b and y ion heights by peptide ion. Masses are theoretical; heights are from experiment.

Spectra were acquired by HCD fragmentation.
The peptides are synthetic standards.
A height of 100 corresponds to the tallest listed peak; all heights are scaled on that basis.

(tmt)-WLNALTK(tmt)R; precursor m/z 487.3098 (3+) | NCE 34
175.119  98 y1
266.692  7 y2(2+)
317.216  9 y3(2+)
373.758  7 y4(2+)
409.276  10 y5(2+)
416.250  31 b1
466.298  17 y6(2+)
522.840  43 y7(2+)
529.334  31 b2
532.377  3 y2
633.424  5 y3
643.377  100 b3
714.414  52 b4
827.498  8 b5
928.545  3 b6
931.589  5 y6
1044.673  5 y7

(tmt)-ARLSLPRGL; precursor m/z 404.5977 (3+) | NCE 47
132.102  35 y1
189.123  12 y2
221.642  4 y4(2+)
229.158  49 b2(2+)
285.700  8 b3(2+)
301.207  58 b1
329.216  42 b4(2+)
345.224  16 y3
385.758  16 b5(2+)
434.284  6 b6(2+)
442.277  100 y4
457.308  5 b2
555.361  16 y5
570.393  4 b3
642.393  57 y6
657.424  10 b4
755.477  12 y7
770.509  3 b5

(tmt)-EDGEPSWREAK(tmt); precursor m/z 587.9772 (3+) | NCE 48
359.213  39 b1
366.732  3 y4(2+)
376.276  46 y1
447.313  53 y2
459.772  8 y5(2+)
474.240  94 b2
531.261  56 b3
551.814  32 y7(2+)
576.355  45 y3
644.846  15 y9(2+)
658.309  3 b9(2+)
660.304  100 b4
702.359  3 y10(2+)
757.357  9 b5
844.389  15 b6
1030.468  3 b7
1102.621  3 y7

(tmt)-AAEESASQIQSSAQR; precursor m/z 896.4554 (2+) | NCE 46
175.119  84 y1
301.207  100 b1
303.178  12 y2
372.244  59 b2
374.215  12 y3
461.247  15 y4
501.287  67 b3
548.279  17 y5
630.330  71 b4
676.337  10 y6
717.362  65 b5
788.399  43 b6
789.421  16 y7
875.431  32 b7
917.480  4 y8
1003.489  26 b8
1004.512  13 y9
1075.549  6 y10
1116.573  4 b9
1162.581  11 y11
1244.632  1 b10
1291.624  4 y12
1420.666  3 y13
1491.703  4 y14
1617.792  2 b14

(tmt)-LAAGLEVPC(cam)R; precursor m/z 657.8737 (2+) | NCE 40
175.119  76 y1
335.150  4 y2
343.254  78 b1
414.291  54 b2
432.202  54 y3
485.328  29 b3
531.271  73 y4
542.350  58 b4
655.434  54 b5
660.313  9 y5
773.397  3 y6
784.477  100 b6
830.419  18 y7
883.545  20 b7
901.456  23 y8
972.493  38 y9

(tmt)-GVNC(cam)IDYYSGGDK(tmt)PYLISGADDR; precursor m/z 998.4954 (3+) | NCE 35
175.119  73 y1
287.192  27 b1
290.146  92 y2
386.260  33 b2
500.303  19 b3
533.231  5 y5
620.263  28 y6
660.334  28 b4
732.406  70 y11(2+)
773.418  18 b5
846.432  12 y8
846.941  8 y14(2+)
888.445  100 b6
890.457  13 y15(2+)
944.469  21 b13(2+)
971.989  8 y16(2+)
1009.495  10 y9
1051.508  28 b7
1053.521  25 y17(2+)
1074.527  13 b15(2+)
1106.548  53 y10
1131.069  14 b16(2+)
1187.611  8 b17(2+)
1214.571  15 b8
1301.603  6 b9
1304.613  7 y21(2+)
1352.670  11 b21(2+)
1410.184  9 b22(2+)
1463.806  12 y11
1530.673  32 b12
1779.907  6 y15

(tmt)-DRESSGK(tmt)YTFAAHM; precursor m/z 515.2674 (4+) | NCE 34
150.058  6 y1
251.153  4 b2(2+)
287.117  22 y2
315.674  2 b3(2+)
345.197  9 b1
358.154  2 y3
359.190  1 b4(2+)
406.900  2 b7(3+)
461.254  4 b8(3+)
494.937  18 b9(3+)
501.298  2 b2
543.959  46 b10(3+)
567.638  100 b11(3+)
591.318  69 b12(3+)
609.846  1 b7(2+)
630.341  2 b3
637.004  1 b13(3+)
691.377  2 b8(2+)
741.901  5 b9(2+)
815.435  8 b10(2+)
850.954  11 b11(2+)
886.473  3 b12(2+)

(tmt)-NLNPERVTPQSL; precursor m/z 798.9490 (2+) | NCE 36
132.102  17 y1
219.134  7 y2
344.213  81 b1
347.193  4 y3
444.245  45 y4
457.297  48 b2
477.272  36 b6(2+)
526.806  6 b7(2+)
545.293  8 y5
571.340  100 b3
577.330  22 b8(2+)
625.856  6 b9(2+)
668.393  8 b4
689.886  39 b10(2+)
733.402  29 b11(2+)
797.435  19 b5
800.462  21 y7
953.537  4 b6
1026.558  42 y9
1052.605  4 b7
1140.601  29 y10
1153.653  13 b8
1253.685  18 y11